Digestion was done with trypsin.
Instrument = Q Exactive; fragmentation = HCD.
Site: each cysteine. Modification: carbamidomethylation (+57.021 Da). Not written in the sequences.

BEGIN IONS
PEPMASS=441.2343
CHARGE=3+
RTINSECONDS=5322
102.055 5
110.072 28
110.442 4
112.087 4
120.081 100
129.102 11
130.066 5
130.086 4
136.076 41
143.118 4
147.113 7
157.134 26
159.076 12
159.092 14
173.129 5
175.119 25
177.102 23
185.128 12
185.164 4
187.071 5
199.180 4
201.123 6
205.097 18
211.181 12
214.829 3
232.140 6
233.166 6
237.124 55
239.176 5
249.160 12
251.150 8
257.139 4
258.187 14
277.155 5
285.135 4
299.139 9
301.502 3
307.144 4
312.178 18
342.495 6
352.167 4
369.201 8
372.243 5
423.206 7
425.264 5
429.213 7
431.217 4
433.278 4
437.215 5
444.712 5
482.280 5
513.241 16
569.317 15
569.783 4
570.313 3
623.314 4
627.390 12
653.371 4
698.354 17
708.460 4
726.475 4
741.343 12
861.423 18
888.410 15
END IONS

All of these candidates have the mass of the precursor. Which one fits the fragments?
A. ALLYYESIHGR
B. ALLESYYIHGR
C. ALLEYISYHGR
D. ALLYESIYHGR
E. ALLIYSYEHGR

Chosen: A (ALLYYESIHGR).

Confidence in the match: secure, 99%
Matched peaks: 136.076 is imm(Y) | 110.072 is imm(H) | 157.134 is a2 | 175.119 is y1 | 861.423 is y7 | 698.354 is y6 | 569.317 is y5 | 185.128 is b2 | 369.201 is y3 | 232.140 is y2 | 482.280 is y4 | 102.055 is imm(E) | 431.217 is y7^2+ | 112.087 is imm(R-NH3)